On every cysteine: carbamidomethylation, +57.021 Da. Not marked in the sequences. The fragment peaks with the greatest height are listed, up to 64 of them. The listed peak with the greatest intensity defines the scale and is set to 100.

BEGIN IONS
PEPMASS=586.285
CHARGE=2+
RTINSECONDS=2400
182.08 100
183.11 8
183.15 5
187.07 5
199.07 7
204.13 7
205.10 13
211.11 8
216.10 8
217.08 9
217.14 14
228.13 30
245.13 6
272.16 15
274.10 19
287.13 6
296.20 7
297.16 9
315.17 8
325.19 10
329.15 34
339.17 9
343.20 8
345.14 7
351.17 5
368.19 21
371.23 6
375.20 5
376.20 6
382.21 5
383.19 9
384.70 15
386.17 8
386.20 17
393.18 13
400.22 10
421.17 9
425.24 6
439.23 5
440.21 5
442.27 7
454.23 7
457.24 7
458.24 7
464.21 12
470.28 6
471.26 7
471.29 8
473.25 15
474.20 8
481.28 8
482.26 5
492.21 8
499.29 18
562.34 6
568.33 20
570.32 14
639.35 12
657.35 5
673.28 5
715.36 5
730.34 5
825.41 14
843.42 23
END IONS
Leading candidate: VQSAIASEGFY
Posterior probability: 0.99
Modifications: none; Molecular formula: C53H78N12O18; Intensity explained: 64%; Bond coverage: 9 of 10; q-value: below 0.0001; Source protein: Uncharacterized protein (CTHT_0070530, G0SHM2); Species: Chaetomium thermophilum; Residues whose order the peaks leave open: V1-Q2
Fragment matches: y1 182.08, y2 329.15, b2 228.13, b9 843.42, b4-H2O 368.19, SEG internal 274.10, b5 499.29, b4 386.20, SAI internal 272.16, b9-H2O 825.41, b6 570.32, GF internal 205.10, b7-H2O 639.35, QSAI internal 400.22, SEGF internal 421.17, SE internal 217.08, b3-H2O 297.16, SAIA internal 343.20, b3 315.17, y3 386.17, a5 471.29, b5-H2O 481.28, b2-NH3 211.11, QS internal 216.10, SE-H2O internal 199.07, ASEG internal 345.14, QSA internal 287.13, EG internal 187.07, b7 657.35, y6 673.28, b5-NH3 482.26

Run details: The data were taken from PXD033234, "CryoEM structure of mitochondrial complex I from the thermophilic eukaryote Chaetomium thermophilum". Sample: Thermochaetoides thermophila. Recorded for this sample: material: purified mitochondrial complex I. Proteolysis was carried out with trypsin. Instrument = Orbitrap Fusion Lumos; fragmentation = HCD.